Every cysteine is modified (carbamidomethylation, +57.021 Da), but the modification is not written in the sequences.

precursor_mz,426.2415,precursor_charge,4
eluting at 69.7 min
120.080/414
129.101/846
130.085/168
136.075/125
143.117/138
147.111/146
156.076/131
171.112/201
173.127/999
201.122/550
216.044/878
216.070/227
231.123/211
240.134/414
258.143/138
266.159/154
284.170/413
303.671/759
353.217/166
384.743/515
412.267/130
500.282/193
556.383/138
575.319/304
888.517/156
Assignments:
  147.111 y1
  284.170 y2
  412.267 y3
  575.319 y4
  888.517 y7
  171.112 b2
  258.143 b3
  129.101 y1-H2O
  130.085 y1-NH3
  266.159 y2-H2O
  500.282 y8-NH3++
  240.134 b3-H2O
  353.217 b4-H2O
  143.117 a2
  136.075 imm. Y
Top candidate: VASISDLQSILYKHK - 90%
Precursor mass error: -5.4 ppm
Matched intensity: 43%
Cleavages seen: 7 of 14
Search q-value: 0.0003
From protein: Trypsin-like peptidase domain-containing protein (IGS65_007600, A0AAX1K1I7)
Position in protein: 357-371
Protein's organism: Streptococcus mutans
Precursor neutral mass: 1700.937 Da
Residues the ladder does not order: V1-A2, I4-Q8, S9-L11

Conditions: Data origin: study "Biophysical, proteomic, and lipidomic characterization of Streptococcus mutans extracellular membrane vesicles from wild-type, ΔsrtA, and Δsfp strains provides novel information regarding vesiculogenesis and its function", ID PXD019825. Sample source (organism): Streptococcus mutans serotype C. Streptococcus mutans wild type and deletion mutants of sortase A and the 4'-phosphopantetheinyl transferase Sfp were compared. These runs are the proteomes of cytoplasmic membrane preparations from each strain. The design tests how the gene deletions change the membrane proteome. Sample details: material: cytoplasmic membrane; medium: Terleckyj defined medium; genotype: wild type. Proteolytic enzyme: trypsin. Mass spectrometer used: Q Exactive HF.